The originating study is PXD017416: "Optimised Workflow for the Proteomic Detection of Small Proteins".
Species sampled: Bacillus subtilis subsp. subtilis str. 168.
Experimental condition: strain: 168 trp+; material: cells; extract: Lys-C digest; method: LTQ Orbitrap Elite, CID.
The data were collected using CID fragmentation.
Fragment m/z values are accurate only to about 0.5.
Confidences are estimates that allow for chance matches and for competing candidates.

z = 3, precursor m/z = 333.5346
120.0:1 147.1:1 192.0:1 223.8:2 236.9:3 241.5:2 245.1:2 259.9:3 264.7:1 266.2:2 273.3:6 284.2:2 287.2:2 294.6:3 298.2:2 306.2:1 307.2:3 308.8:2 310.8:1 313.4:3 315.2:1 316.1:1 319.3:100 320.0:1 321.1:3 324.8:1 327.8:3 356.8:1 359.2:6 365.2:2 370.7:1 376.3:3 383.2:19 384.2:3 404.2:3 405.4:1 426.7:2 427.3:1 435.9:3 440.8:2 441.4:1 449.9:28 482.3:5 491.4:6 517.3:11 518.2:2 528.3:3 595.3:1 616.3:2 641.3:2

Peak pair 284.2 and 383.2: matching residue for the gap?
Taking the difference yields 99.0, in agreement with valine (V), residue mass 99.1.

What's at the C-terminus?
The residue is lysine (K).

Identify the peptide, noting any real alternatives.
(carb)-GFRIVVHK
How sure: fairly high

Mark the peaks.
284.2 [y2] | 383.2 [y3] | 482.3 [y4] | 449.9 [y7²⁺] | 404.2 [b3] | 517.3 [b4] | 365.2 [y3-H2O] | 384.2 [y3 13C] | 405.4 [b3 13C] | 518.2 [b4 13C]

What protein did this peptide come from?
Uncharacterized isochorismatase family protein PncA (pncA, O32091), residues 148 to 155.

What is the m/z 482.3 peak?
Assignment for m/z 482.3: y4, i.e. the last 4 residues (VVHK), charge 1+.

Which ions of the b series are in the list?
b3 and b4.